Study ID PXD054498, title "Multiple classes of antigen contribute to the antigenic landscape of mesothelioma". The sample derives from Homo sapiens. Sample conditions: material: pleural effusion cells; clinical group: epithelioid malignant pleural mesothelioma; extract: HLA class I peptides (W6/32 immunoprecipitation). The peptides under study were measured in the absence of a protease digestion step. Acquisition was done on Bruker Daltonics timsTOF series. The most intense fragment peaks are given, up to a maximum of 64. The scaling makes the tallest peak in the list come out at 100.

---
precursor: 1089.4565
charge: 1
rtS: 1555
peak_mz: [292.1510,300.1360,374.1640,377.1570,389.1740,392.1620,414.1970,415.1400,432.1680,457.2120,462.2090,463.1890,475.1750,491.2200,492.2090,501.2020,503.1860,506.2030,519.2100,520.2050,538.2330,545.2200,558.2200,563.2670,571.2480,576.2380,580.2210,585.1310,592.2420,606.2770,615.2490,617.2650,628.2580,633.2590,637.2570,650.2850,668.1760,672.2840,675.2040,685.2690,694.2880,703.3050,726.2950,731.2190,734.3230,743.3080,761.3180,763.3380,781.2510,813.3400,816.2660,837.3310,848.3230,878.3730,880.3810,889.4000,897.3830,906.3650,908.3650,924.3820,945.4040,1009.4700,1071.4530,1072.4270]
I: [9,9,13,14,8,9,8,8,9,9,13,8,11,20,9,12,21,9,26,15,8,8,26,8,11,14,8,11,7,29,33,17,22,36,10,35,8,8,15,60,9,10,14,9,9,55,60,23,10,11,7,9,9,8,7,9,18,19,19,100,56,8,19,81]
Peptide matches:
* SGPYGGGGQYF, confident
Mods: none; Monoisotopic mass: 1088.4563 Da; Precursor mass error: -6.5 ppm; Matched intensity: 51%; Order not fixed by the main ion series: S1-G2, P3-G5
Assigned peaks: 457.21 y3, 491.22 a6, 501.20 b6-H2O, 519.21 b6, 520.21 b6 13C, 558.22 b7-H2O, 571.25 y5, 576.24 b7, 615.25 b8-H2O, 628.26 y6, 633.26 b8, 743.31 b9-H2O, 761.32 b9, 906.37 b10-H2O, 924.38 b10, 945.40 y9, 1071.45 prec-H2O, 1072.43 prec-NH3